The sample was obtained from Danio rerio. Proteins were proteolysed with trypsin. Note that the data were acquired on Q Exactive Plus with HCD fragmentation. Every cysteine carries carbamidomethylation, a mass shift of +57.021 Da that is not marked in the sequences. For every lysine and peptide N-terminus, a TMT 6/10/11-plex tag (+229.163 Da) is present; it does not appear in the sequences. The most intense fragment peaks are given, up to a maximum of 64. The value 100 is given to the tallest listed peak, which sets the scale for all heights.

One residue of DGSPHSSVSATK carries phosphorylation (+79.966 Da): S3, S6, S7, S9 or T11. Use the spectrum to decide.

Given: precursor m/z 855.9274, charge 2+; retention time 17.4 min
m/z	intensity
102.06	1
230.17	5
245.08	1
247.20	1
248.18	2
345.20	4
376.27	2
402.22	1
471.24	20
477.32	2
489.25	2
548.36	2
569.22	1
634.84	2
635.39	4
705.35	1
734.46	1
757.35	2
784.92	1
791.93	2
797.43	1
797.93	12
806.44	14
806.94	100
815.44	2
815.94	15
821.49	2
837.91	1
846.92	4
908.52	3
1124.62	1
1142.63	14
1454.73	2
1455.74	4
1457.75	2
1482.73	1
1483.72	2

Checked against b3 at 569.22, y7 at 908.52 and y9 at 1142.63: S3 fits, no fit for S6. Modification at S3 explains y6 at 821.49, y7 at 908.52 and y9 at 1142.63; modification at S7 does not. Supporting ion data: y4 at 635.39, y7 at 908.52 and y9 at 1142.63. Fit: S3, not S9. S3 is the site: DGS(ph)PHSSVSATK.

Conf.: 99%
Peak annotations:
y1 +K 376.27
y2 +T 477.32
y3 +A 548.36
y4 +S 635.39
y5 +V 734.46
y6 +S 821.49
y7 +S 908.52
y9 +PH 1142.63
b1 +D 345.20
b2 +G 402.22
b3 +S(ph) 569.22
y9-H2O 1124.62
y11-H3PO4++ 634.84
b3-H3PO4 471.24
b5-H3PO4 705.35
precursor-H3PO4++ 806.94
precursor-H2O++ 846.92
cleaved tag 230.17